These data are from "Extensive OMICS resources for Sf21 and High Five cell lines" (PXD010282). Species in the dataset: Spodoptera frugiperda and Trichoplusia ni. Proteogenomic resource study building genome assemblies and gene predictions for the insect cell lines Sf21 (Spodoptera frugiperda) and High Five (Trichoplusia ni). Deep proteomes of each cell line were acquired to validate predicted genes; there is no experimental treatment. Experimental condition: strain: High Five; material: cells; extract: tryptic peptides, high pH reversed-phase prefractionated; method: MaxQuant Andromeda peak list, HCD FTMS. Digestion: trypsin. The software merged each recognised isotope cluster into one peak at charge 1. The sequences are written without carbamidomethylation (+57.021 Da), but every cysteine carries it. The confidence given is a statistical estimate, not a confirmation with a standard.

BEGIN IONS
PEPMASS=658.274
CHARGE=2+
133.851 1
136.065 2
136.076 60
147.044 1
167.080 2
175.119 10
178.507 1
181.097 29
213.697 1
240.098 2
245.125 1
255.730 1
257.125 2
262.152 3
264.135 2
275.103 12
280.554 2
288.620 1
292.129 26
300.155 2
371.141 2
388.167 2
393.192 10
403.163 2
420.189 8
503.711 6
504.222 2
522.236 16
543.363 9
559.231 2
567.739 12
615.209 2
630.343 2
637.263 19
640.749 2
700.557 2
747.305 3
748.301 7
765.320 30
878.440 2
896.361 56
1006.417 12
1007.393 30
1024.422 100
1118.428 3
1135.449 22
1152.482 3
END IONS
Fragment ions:
| m/z | ion |
|---|---|
| 175.12 | y1 +R |
| 262.15 | y2 +S |
| 393.19 | y3 +M |
| 522.24 | y4 +E |
| 637.26 | y5 +D |
| 765.32 | y6 +Q |
| 896.36 | y7 +M |
| 1024.42 | y8 +Q |
| 1152.48 | y9 +Q |
| 292.13 | b2 +YQ |
| 420.19 | b3 +Q |
| 245.13 | y2-NH3 |
| 504.22 | y4-H2O |
| 747.31 | y6-H2O |
| 748.30 | y6-NH3 |
| 1006.42 | y8-H2O |
| 1007.39 | y8-NH3 |
| 503.71 | y8-H2O^2 |
| 1135.45 | y9-NH3 |
| 567.74 | y9-H2O^2 |
| 275.10 | b2-NH3 |
| 403.16 | b3-NH3 |
| 264.14 | a2 |
| 257.13 | internal-QQ |
| 388.17 | internal-QQM |
| 136.08 | imm(Y) |
Sequence: YQQMQDEMSR (confidence 0.99)
Theoretical neutral mass: 1314.5333 Da; Explained intensity: 86%; Backbone bonds with an ion: 9 of 9; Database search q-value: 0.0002; Neutral mass: 1314.533 Da